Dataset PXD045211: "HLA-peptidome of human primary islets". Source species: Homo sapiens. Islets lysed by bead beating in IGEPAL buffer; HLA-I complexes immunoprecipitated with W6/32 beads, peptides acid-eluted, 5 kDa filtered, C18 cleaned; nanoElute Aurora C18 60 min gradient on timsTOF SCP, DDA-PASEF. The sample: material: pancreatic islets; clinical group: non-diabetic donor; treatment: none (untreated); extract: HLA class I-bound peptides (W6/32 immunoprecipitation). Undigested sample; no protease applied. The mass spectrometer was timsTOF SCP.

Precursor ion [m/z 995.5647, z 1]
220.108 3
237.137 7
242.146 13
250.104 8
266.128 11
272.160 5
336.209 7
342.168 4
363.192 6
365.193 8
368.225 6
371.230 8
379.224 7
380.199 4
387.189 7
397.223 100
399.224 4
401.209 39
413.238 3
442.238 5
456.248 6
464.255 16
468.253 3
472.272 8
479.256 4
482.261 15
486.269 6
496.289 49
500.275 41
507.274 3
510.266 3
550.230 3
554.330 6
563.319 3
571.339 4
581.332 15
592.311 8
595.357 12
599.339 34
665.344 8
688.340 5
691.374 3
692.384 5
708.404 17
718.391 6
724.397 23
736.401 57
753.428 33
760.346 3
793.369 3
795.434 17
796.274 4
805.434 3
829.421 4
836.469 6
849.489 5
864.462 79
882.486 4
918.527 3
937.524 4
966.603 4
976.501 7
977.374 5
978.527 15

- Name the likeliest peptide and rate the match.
  SIAEVVHQL [99%]

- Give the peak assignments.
  y3 = 397.22 | b8 = 864.46 | b7 = 736.40 | y4 = 496.29 | b5 = 500.28 | b4 = 401.21 | b6 = 599.34 | y6 = 724.40 | y7 = 795.43 | a7 = 708.40 | b6-H2O = 581.33 | b5-H2O = 482.26 | prec-NH3 = 978.53 | y2-H2O = 242.15 | y5 = 595.36 | int(HQ) = 266.13 | int(VHQ) = 365.19 | a5 = 472.27 | int(VH) = 237.14 | int(VVH) = 336.21 | a8 = 836.47 | b7-H2O = 718.39 | b3 = 272.16 | a6 = 571.34 | y4-NH3 = 479.26 | int(AEVV) = 399.22 | int(IAEV) = 413.24